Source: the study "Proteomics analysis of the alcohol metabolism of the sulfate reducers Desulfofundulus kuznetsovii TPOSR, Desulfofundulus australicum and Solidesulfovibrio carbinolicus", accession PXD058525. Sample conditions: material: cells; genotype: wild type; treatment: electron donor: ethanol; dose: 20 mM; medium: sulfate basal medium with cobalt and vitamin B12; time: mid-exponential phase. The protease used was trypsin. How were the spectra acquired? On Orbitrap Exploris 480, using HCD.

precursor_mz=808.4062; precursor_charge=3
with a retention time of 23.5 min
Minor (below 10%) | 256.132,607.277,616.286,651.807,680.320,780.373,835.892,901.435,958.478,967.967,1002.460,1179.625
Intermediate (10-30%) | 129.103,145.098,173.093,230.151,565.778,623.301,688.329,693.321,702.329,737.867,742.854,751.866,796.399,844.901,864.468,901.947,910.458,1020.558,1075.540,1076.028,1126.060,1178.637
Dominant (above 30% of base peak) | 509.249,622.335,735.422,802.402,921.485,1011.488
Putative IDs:
* ATTKSDRPTGDDGTVGELLGYNR | 99%
Modified residues: none
Chemical formula: C100H163N31O39
Precursor mass error: +10.0 ppm
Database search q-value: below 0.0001
Peak identities:
145.10	a2
173.09	b2
230.15	internal-TK
256.13	b3-H2O
509.25	y4
565.78	b11^2
622.34	y5
623.30	b12^2
651.81	b13^2
693.32	b14-H2O^2
702.33	b14^2
735.42	y6
742.85	b15-H2O^2
751.87	b15^2
780.37	b16^2
802.40	precursor-H2O^3
835.89	b17-H2O^2
844.90	b17^2
864.47	y7
901.44	b18^2
901.95	y17-NH3^2
910.46	y17^2
921.49	y8
967.97	y18^2
1011.49	y19^2
1020.56	y9
1075.54	y20^2
1126.06	y21^2
1178.64	y11